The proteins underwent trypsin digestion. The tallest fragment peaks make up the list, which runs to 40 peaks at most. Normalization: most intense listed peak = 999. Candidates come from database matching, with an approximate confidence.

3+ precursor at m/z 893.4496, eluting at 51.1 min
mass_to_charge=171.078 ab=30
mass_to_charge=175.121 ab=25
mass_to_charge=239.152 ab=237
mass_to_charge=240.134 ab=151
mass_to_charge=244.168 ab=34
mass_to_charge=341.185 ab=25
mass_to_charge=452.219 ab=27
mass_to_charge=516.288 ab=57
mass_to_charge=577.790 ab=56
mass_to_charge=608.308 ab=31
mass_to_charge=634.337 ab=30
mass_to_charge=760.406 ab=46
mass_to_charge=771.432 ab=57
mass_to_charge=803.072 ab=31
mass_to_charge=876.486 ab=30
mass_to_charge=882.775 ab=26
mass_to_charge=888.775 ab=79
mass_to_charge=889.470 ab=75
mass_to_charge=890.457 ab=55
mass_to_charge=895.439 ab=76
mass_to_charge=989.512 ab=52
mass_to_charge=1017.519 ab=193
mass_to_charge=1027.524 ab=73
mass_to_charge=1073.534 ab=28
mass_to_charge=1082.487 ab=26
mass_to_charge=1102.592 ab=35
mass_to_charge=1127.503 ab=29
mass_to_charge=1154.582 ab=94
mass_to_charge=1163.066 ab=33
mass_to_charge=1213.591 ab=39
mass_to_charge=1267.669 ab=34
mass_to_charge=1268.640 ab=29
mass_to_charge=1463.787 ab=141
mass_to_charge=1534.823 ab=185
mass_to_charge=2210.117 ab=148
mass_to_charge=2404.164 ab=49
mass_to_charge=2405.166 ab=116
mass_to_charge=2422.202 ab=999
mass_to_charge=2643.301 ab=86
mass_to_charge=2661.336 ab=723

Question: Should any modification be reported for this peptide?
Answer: Modifications to report: none.

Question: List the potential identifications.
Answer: QKPDGVFQEDAPVIHQEMIGGLRN, 0.99

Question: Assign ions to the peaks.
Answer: 516.288 y(5), 760.406 y(7), 889.470 y(8), 1017.519 y(9), 1154.582 y(10), 577.790 y(10)^2, 1267.669 y(11), 634.337 y(11)^2, 1463.787 y(13), 1534.823 y(14), 1027.524 y(18)^2, 2210.117 y(20), 1163.066 y(21)^2, 2422.202 y(22), 895.439 b(16)^2, 2404.164 y(22)-H2O, 2405.166 y(22)-NH3, 239.152 b(2)-H2O, 240.134 b(2)-NH3, 452.219 b(4)-NH3, 608.308 b(6)-NH3, 1127.503 b(10)-NH3, 1073.534 b(19)-NH3^2, 341.185 KPD internal

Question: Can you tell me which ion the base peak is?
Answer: At m/z 2422.202 the ion is y(22), which denotes the last 22 residues (PDGVFQEDAPVIHQEMIGGLRN), charge 1+.

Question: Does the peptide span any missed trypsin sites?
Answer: 1: after R23.